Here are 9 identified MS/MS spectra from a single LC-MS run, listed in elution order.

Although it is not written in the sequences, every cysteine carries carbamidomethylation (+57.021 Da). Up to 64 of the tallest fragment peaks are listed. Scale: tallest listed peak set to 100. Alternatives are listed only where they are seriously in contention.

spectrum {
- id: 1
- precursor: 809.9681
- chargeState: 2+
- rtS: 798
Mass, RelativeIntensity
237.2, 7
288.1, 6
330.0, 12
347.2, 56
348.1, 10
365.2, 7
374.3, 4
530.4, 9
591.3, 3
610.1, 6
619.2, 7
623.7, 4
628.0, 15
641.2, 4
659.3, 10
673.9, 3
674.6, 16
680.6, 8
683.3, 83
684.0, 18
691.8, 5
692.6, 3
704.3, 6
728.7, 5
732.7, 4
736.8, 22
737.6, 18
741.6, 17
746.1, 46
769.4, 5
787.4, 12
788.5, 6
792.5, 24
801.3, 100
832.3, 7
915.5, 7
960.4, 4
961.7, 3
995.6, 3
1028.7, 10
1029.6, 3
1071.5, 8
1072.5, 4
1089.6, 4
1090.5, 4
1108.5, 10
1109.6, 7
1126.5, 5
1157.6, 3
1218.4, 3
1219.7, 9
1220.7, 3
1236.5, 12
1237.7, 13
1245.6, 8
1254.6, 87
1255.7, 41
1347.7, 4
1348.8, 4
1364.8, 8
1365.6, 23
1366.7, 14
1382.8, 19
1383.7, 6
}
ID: HVQPELKKEGVNLK
Confidence in the match: 99%
Next best: none in contention
Modified residues: none
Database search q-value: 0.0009
Taxon: Lactiplantibacillus plantarum
Order not fixed by the main ion series: G10-V11, N12-L13
Peaks accounted for: {"y3": 374.3, "y5": 530.4, "y6": 659.3, "y7": 787.4, "y8": 915.5, "y9": 1028.7, "y10": 1157.6, "y11": 1254.6, "y11++": 628.0, "y12": 1382.8, "y12++": 691.8, "y13++": 741.6, "b2": 237.2, "b3": 365.2, "b5": 591.3, "b6": 704.3, "b7": 832.3, "b8": 960.4, "b9": 1089.6, "b11": 1245.6, "b13++": 736.8, "y6-H2O": 641.2, "y7-H2O": 769.4, "y11-NH3": 1237.7, "y12-H2O": 1364.8, "y12-NH3": 1365.6, "b3-H2O": 347.2, "b9-H2O": 1071.5, "prec-H2O++": 801.3, "y7 isotope": 788.5, "y9 isotope": 1029.6, "y11 isotope": 1255.7, "y12-NH3 isotope": 1366.7, "y12 isotope": 1383.7}

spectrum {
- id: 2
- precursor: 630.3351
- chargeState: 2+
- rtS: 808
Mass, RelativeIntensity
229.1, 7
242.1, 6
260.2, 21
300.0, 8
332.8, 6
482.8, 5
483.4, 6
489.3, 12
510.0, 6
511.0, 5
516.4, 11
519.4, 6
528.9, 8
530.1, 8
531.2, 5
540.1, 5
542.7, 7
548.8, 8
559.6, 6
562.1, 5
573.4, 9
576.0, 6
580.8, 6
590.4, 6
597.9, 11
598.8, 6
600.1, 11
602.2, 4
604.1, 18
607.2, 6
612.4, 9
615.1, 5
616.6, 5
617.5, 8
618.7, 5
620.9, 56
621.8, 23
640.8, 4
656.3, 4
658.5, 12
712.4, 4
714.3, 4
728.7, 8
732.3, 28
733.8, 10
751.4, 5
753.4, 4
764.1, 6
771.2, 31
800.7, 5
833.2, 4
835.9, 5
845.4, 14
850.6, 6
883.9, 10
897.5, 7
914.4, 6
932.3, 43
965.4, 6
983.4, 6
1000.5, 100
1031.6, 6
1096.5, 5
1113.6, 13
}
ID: GGNVSIKDNDLK
Confidence in the match: 99%
Next best: none in contention
Modified residues: none
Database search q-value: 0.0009
Taxon: Lactiplantibacillus plantarum
Order not fixed by the main ion series: N9-D10
Peaks accounted for: {"y2": 260.2, "y4": 489.3, "y5": 604.1, "y6": 732.3, "y7": 845.4, "y8": 932.3, "y9": 1031.6, "y9++": 516.4, "y10++": 573.4, "b3": 229.1, "b7": 656.3, "b8": 771.2, "b10": 1000.5, "b11": 1113.6, "y2-H2O": 242.1, "y6-H2O": 714.3, "y8-H2O": 914.4, "b8-H2O": 753.4, "b10-NH3": 983.4, "b11-NH3": 1096.5, "a4": 300.0, "prec-H2O++": 620.9}

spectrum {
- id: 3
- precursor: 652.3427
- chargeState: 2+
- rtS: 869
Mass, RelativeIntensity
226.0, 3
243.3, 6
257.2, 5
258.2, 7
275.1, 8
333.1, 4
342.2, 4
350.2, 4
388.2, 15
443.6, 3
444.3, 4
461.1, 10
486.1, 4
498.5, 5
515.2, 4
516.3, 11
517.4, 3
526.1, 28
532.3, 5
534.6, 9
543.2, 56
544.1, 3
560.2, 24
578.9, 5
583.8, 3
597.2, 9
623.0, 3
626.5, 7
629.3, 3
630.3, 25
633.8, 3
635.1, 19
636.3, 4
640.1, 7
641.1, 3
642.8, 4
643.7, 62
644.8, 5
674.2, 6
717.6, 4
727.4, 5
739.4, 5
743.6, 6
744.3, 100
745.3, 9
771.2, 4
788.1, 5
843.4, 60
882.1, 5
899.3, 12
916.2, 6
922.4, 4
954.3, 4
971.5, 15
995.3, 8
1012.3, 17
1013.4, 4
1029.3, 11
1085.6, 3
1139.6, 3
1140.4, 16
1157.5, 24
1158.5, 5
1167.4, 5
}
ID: FANQVNNQIQK
Confidence in the match: 99%
Next best: none in contention
Modified residues: none
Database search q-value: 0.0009
Taxon: Lactiplantibacillus plantarum
Order not fixed by the main ion series: F1-A2
Peaks accounted for: {"y2": 275.1, "y3": 388.2, "y4": 516.3, "y5": 630.3, "y6": 744.3, "y7": 843.4, "y8": 971.5, "y9": 1085.6, "b3": 333.1, "b4": 461.1, "b5": 560.2, "b6": 674.2, "b8": 916.2, "b10": 1157.5, "y2-NH3": 258.2, "y6-NH3": 727.4, "b7-NH3": 771.2, "b8-NH3": 899.3, "b9-NH3": 1012.3, "b10-NH3": 1140.4, "y9++ or b5-NH3": 543.2, "prec-H2O++": 643.7, "y4 isotope": 517.4, "y6 isotope": 745.3, "b9-NH3 isotope": 1013.4, "b10 isotope": 1158.5}

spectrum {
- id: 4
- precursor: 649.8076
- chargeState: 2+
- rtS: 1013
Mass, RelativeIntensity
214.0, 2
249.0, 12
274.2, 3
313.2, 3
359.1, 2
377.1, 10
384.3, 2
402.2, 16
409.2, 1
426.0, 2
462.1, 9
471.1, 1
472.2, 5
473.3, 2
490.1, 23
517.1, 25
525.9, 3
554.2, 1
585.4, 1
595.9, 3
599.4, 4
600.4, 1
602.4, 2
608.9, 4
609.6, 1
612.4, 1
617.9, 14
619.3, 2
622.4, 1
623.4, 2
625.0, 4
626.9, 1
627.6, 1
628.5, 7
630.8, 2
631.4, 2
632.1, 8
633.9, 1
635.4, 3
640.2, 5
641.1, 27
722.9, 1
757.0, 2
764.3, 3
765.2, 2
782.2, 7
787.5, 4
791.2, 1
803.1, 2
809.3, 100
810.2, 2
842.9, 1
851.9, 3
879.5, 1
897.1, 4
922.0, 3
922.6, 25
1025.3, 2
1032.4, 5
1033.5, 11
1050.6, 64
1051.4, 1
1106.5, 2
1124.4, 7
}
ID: TM(+15.99)QIYEDQVR
Confidence in the match: 99%
Next best: none in contention
Modified residues: oxidation on M2
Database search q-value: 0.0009
Taxon: Lactiplantibacillus plantarum
Order not fixed by the main ion series: Y5-E6
Peaks accounted for: {"y2": 274.2, "y3": 402.2, "y4": 517.1, "y6": 809.3, "y8": 1050.6, "y9++": 599.4, "b2": 249.0, "b3": 377.1, "b4": 490.1, "b6": 782.2, "b7": 897.1, "b8": 1025.3, "b9": 1124.4, "y8-H2O": 1032.4, "y8-NH3": 1033.5, "b4-H2O": 472.2, "b6-H2O": 764.3, "b9-H2O": 1106.5, "a4": 462.1, "y6 isotope": 810.2, "y8 isotope": 1051.4}

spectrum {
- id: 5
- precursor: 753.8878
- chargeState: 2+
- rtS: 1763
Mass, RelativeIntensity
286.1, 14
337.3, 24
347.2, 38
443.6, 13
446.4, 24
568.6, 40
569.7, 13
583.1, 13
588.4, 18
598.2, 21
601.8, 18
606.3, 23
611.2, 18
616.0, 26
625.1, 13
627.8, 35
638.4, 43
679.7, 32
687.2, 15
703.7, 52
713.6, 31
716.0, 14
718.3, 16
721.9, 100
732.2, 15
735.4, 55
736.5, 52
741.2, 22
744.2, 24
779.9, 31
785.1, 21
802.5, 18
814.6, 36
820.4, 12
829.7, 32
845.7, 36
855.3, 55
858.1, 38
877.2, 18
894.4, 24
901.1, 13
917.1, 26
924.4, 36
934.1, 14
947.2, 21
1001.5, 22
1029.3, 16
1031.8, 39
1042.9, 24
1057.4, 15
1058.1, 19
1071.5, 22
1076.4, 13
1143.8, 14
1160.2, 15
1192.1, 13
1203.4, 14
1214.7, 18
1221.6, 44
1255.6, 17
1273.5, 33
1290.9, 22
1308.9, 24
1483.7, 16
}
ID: TPSSWM(+15.99)NQLVISK
Confidence in the match: 98%
Next best: none in contention
Modified residues: oxidation on M6
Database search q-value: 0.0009
Taxon: Lactiplantibacillus plantarum
Order not fixed by the main ion series: S4-N7, Q8-L9, S12-K13
Peaks accounted for: {"y3": 347.2, "y4": 446.4, "y6": 687.2, "y10": 1221.6, "y11": 1308.9, "y12++": 703.7, "b3": 286.1, "b7": 820.4, "b11": 1273.5, "b11-H2O": 1255.6}

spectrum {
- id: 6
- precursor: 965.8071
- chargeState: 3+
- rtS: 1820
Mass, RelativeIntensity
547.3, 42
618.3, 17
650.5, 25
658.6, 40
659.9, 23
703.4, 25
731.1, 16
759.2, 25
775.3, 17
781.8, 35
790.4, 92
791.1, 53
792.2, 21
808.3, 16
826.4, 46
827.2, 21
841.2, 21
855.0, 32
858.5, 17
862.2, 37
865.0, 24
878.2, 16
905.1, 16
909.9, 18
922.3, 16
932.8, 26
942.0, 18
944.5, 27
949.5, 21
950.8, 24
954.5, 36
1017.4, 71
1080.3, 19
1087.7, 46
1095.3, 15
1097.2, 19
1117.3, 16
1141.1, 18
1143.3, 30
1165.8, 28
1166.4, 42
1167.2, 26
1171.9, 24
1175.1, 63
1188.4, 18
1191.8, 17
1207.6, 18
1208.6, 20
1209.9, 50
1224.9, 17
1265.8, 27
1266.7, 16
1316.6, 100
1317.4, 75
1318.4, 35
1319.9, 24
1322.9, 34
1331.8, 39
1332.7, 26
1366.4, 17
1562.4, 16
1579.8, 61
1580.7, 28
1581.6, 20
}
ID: VYSHLM(+15.99)DPQTGAPYQNNLM(+15.99)GVSIISK
Confidence in the match: 90%
Next best: none in contention
Modified residues: oxidation on M6 and oxidation on M19
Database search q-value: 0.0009
Taxon: Lactiplantibacillus plantarum
Order not fixed by the main ion series: Y2-D7, P8-Q9, P13-N16, N17-M19, G20-V21, S22-I24, S25-K26
Peaks accounted for: {"y5": 547.3, "y7": 703.4, "y14": 1579.8, "y14++": 790.4, "y15++": 826.4, "y17++": 905.1, "y19++": 1017.4, "y25+++": 932.8, "b7": 862.2, "b10": 1188.4, "b12": 1316.6, "b12++": 658.6, "b16++": 909.9, "b19++": 1097.2, "b21++": 1175.1, "b24++": 1331.8, "b12 isotope": 1317.4, "y14 isotope": 1580.7}

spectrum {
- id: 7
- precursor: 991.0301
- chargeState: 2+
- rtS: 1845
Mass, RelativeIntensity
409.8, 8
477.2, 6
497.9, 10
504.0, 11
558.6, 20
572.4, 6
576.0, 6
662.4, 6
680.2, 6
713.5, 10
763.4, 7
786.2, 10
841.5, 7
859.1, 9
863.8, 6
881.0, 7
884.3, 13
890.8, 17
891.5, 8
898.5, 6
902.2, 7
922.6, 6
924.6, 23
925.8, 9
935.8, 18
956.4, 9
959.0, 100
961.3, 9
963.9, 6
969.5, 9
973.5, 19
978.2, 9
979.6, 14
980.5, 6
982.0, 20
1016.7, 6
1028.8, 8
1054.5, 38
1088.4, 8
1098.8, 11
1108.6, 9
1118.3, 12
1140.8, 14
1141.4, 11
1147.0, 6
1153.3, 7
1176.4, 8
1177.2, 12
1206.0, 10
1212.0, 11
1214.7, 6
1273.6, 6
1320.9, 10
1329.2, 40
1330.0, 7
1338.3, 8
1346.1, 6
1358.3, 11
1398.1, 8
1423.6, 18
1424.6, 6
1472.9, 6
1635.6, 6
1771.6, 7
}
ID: TVYLEEKGM(+15.99)QLDLGGIAK
Confidence in the match: 90%
Next best: none in contention
Modified residues: oxidation on M9
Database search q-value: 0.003
Taxon: Lactiplantibacillus plantarum
Order not fixed by the main ion series: T1-V2, Y3-L4, E5-K7, G8-Q10, L11-D12, L13-K18
Peaks accounted for: {"y8": 786.2, "y11": 1118.3, "y16++": 890.8, "b4": 477.2, "b12": 1423.6, "b8-H2O": 902.2, "b10-H2O": 1177.2, "prec-H2O++": 982.0, "b12 isotope": 1424.6}

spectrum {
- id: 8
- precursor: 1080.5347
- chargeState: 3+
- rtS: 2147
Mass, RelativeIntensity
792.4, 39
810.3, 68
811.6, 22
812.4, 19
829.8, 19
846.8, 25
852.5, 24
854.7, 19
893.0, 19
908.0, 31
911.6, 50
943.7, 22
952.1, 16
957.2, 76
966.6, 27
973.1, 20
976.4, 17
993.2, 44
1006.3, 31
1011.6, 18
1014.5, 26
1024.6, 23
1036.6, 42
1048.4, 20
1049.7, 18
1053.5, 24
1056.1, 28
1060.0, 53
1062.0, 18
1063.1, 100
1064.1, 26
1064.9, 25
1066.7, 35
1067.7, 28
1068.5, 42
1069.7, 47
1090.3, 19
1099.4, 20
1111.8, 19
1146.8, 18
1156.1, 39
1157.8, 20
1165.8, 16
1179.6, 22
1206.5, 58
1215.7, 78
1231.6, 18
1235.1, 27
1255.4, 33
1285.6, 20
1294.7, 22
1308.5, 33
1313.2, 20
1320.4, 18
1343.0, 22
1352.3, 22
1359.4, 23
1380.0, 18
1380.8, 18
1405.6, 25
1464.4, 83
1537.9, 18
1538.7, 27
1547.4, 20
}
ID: AVTEVSDVRGSNAGWTLAVAGSSLTGTDGSVM(+15.99)K
Confidence in the match: 90%
Next best: none in contention
Modified residues: oxidation on M32
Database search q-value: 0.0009
Taxon: Lactiplantibacillus plantarum
Order not fixed by the main ion series: A1-G10, S11-A18, V19-A20, G21-S23, G26-T27, S30-M32
Peaks accounted for: {"y8": 810.3, "y9": 911.6, "y10": 1024.6, "y13": 1255.4, "b10": 1014.5, "b18++": 908.0, "b20++": 993.2, "b27++": 1294.7, "b28++": 1352.3, "b29++": 1380.8, "b32++": 1547.4, "b22-H2O++": 1056.1, "b25++ or b12": 1215.7}

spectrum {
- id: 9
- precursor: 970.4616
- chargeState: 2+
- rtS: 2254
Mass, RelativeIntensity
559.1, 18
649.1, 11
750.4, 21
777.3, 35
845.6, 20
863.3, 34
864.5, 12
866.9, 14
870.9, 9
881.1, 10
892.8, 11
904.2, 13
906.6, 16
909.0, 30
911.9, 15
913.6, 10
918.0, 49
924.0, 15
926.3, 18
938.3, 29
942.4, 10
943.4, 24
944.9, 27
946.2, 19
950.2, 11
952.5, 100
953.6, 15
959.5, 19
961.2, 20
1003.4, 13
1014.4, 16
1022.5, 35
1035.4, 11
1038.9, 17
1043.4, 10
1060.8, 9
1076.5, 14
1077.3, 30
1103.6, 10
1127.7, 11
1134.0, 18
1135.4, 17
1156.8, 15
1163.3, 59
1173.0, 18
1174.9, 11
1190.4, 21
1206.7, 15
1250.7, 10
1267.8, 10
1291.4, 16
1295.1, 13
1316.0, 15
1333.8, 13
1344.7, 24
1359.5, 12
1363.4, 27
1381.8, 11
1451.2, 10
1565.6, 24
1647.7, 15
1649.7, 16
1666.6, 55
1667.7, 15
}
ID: AQGYQTTLNWSLSDTPAS
Confidence in the match: 90%
Next best: none in contention
Modified residues: none
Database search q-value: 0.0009
Taxon: Lactiplantibacillus plantarum
Order not fixed by the main ion series: A1-T6, N9-W10, S11-L12, S13-D14, P16-S18
Peaks accounted for: {"y8": 777.3, "y10": 1077.3, "y11": 1190.4, "y12": 1291.4, "b6": 649.1, "b7": 750.4, "b8": 863.3, "b10": 1163.3, "b12": 1363.4, "b14": 1565.6, "b15": 1666.6, "y6-H2O": 559.1, "b9-H2O": 959.5, "prec-H2O++": 961.2, "b8 isotope": 864.5, "b15 isotope": 1667.7}

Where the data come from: Species sampled: Lactiplantibacillus plantarum WCFS1. Conditions of this sample: strain: WCFS1; material: culture supernatant proteins; medium: chemically defined medium; extract: TCA precipitation, SDS-PAGE gel slices; genotype: lgt deletion mutant; fraction: gel slice 5. Protease for the digest: trypsin. Instrument: LTQ Orbitrap (fragmentation by CID). Low-resolution MS/MS; allow 0.5 m/z on fragment masses.